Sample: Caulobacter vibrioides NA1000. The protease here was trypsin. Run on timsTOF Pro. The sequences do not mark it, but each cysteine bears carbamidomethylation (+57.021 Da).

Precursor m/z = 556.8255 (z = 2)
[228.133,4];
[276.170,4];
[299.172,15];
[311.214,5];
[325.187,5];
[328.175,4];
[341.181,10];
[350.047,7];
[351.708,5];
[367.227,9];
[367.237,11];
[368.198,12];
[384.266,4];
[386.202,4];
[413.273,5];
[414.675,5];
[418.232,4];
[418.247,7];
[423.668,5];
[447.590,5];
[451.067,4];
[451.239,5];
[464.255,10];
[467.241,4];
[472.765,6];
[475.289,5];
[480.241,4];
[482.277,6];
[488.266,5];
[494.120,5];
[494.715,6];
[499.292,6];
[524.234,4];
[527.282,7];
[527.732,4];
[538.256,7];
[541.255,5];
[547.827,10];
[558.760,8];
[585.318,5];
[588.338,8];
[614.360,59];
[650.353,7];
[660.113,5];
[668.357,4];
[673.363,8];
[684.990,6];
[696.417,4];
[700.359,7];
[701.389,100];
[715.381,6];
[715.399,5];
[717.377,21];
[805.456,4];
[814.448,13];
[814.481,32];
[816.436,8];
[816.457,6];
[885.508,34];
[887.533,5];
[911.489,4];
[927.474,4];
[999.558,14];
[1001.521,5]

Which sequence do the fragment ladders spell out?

With m/z 556.8255 and charge 2+, the precursor has a neutral mass of 1111.636 Da.

y series, C-terminal residue first, counted from water plus a proton (19.018):
y2 276.170: +257.152 = a mass that would fit E + K, or R + T
y4 418.247: +142.077 = possibly A + A
y6 614.360: +196.113 = a mass that would fit P + V
y7 701.389: +87.029 = S
y8 814.481: +113.092 = L/I
y9 885.508: +71.027 = A
y10 999.558: +114.050 = N
Gap between the last y ion and the whole peptide (MH+): 113.09 = L/I

b ladder from the N-terminus, baseline proton = 1.007:
b2 228.133: +227.126 = a mass that would fit A + R, or L/I + N, or Q + V
b3 299.172: +71.039 = A
b5 499.292: +200.120 = a mass that would fit L/I + S, or T + V

Result: LNALS[gap 196.113][gap 142.077][gap 257.152], incomplete where a mass is shown. Mass does not tell L from I, so L stands for either.

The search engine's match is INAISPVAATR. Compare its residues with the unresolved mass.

Gap 196.113 -> PV (196.121)
Gap 142.077 -> AA (142.074)
Gap 257.152 -> TR (257.149)
Whole peptide: calculated 1111.635 Da, measured 1111.636.

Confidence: 99%
Peak labels:
228.133 → b2
276.170 → y2
299.172 → b3
386.202 → int. NAIS
418.247 → y4
499.292 → b5
547.827 → p-H2O++
614.360 → y6
701.389 → y7
814.481 → y8
885.508 → y9
999.558 → y10
Looks chimeric with: LGQVEAELAKG, charge 2, m/z 557.81; its peaks: b5 527.282, y6 588.338, y7 717.377, b9 911.489, y10 1001.521